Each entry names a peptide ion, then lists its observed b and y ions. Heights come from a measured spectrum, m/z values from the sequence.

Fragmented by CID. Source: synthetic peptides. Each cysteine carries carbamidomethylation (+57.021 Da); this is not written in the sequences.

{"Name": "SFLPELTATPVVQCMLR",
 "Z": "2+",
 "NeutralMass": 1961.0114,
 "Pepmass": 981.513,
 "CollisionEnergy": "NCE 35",
 "mz": [574.287, 579.274, 687.371, 707.333, 788.419, 806.401, 807.921, 859.456, 864.463, 905.470, 937.997, 960.504, 1002.522, 1103.570, 1156.625, 1174.607, 1255.693, 1275.655, 1383.752, 1388.739, 1614.834, 1787.907],
 "intensity": [0.020, 0.060, 0.100, 0.120, 0.080, 0.080, 0.940, 0.140, 0.170, 0.020, 0.010, 0.250, 1.000, 0.530, 0.060, 0.250, 0.040, 0.260, 0.020, 0.040, 0.050, 0.010],
 "ann": ["b5", "y4", "b6", "y5", "b7", "y6", "y14(2+)", "b8", "y15(2+)", "y7", "y16(2+)", "b9", "y8", "y9", "b11", "y10", "b12", "y11", "b13", "y12", "y14", "b16"]}

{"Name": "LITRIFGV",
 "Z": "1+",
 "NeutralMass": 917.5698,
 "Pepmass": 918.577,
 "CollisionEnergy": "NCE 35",
 "mz": [322.176, 328.223, 435.260, 484.324, 591.361, 597.408, 692.409, 744.477, 801.498, 805.493],
 "intensity": [0.040, 0.080, 0.030, 1.000, 0.160, 0.260, 0.310, 0.250, 0.870, 0.100],
 "ann": ["y3", "b3", "y4", "b4", "y5", "b5", "y6", "b6", "b7", "y7"]}

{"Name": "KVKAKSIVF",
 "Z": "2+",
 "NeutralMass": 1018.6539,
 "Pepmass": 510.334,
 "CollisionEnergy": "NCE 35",
 "mz": [166.086, 228.171, 265.155, 356.266, 378.239, 396.753, 427.303, 427.795, 446.287, 465.271, 555.398, 593.366, 642.430, 664.403, 755.514, 792.498, 854.582, 891.566],
 "intensity": [0.050, 0.040, 0.090, 0.040, 0.040, 0.050, 0.030, 1.000, 0.050, 0.010, 0.050, 0.030, 0.010, 0.080, 0.140, 0.210, 0.060, 0.140],
 "ann": ["y1", "b2", "y2", "b3", "y3", "y7(2+)", "b4", "b8(2+)", "y8(2+)", "y4", "b5", "y5", "b6", "y6", "b7", "y7", "b8", "y8"]}

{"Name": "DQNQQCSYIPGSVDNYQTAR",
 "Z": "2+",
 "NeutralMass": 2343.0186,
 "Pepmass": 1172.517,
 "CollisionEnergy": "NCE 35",
 "mz": [638.326, 752.369, 867.396, 966.464, 1024.379, 1050.974, 1053.496, 1110.517, 1137.463, 1207.570, 1320.654, 1477.638, 1483.718, 1570.750, 1730.780],
 "intensity": [0.010, 0.020, 0.050, 0.020, 0.040, 0.020, 0.010, 0.020, 0.390, 1.000, 0.090, 0.020, 0.010, 0.020, 0.010],
 "ann": ["y5", "y6", "y7", "y8", "b8", "y18(2+)", "y9", "y10", "b9", "y11", "y12", "b13", "y13", "y14", "y15"]}

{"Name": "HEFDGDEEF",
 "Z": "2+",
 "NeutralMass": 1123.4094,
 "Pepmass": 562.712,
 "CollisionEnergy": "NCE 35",
 "mz": [166.086, 267.109, 295.129, 414.177, 415.651, 424.171, 480.173, 529.204, 539.198, 586.226, 596.220, 701.253, 711.247, 830.295, 959.338],
 "intensity": [0.160, 0.020, 0.070, 0.030, 0.070, 0.020, 0.300, 0.040, 0.010, 0.020, 0.020, 0.110, 0.020, 0.290, 1.000],
 "ann": ["y1", "b2", "y2", "b3", "b7(2+)", "y3", "b8(2+)", "b4", "y4", "b5", "y5", "b6", "y6", "b7", "b8"]}

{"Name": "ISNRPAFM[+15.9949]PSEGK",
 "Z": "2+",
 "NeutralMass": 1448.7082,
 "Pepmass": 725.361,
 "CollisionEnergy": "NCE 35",
 "mz": [204.134, 315.166, 333.177, 393.716, 420.209, 467.234, 471.267, 490.231, 515.761, 517.262, 559.277, 568.320, 623.798, 625.303, 639.357, 652.309, 664.297, 668.819, 786.426, 811.365, 882.403, 933.461, 979.455, 1030.514, 1117.546, 1135.556, 1246.589, 1249.599, 1303.610],
 "intensity": [0.040, 0.110, 0.070, 0.010, 0.060, 0.060, 0.300, 0.030, 0.040, 0.740, 0.030, 0.050, 0.060, 0.100, 0.120, 0.070, 0.190, 0.210, 0.450, 0.060, 0.020, 1.000, 0.330, 0.020, 0.100, 0.020, 0.530, 0.010, 0.120],
 "ann": ["y2", "b3", "y3", "b7(2+)", "y4", "b8(2+)", "b4", "y9(2+)", "b9(2+)", "y5", "b10(2+)", "b5", "b11(2+)", "y11(2+)", "b6", "b12(2+)", "y6", "y12(2+)", "b7", "y7", "y8", "b8", "y9", "b9", "b10", "y10", "b11", "y11", "b12"]}

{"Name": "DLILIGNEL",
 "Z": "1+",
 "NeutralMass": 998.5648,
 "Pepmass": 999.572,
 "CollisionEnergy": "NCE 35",
 "mz": [342.202, 432.209, 455.286, 545.293, 568.370, 625.392, 658.377, 739.435, 771.461, 868.477, 884.545],
 "intensity": [0.100, 0.010, 0.230, 0.270, 0.340, 0.110, 0.380, 0.100, 0.080, 1.000, 0.020],
 "ann": ["b3", "y4", "b4", "y5", "b5", "b6", "y6", "b7", "y7", "b8", "y8"]}

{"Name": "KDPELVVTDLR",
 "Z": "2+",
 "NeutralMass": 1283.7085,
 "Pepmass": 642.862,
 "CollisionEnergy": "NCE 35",
 "mz": [244.129, 288.203, 341.182, 403.230, 470.225, 504.278, 521.301, 555.806, 578.814, 583.309, 603.346, 682.377, 702.414, 781.445, 815.499, 882.493, 944.541, 997.520, 1041.594, 1110.604, 1156.621],
 "intensity": [0.100, 0.880, 0.010, 0.030, 0.040, 0.110, 0.310, 0.030, 0.160, 0.080, 0.280, 0.090, 0.290, 0.060, 0.190, 0.020, 0.040, 1.000, 0.880, 0.020, 0.260],
 "ann": ["b2", "y2", "b3", "y3", "b4", "y4", "y9(2+)", "b10(2+)", "y10(2+)", "b5", "y5", "b6", "y6", "b7", "y7", "b8", "y8", "b9", "y9", "b10", "y10"]}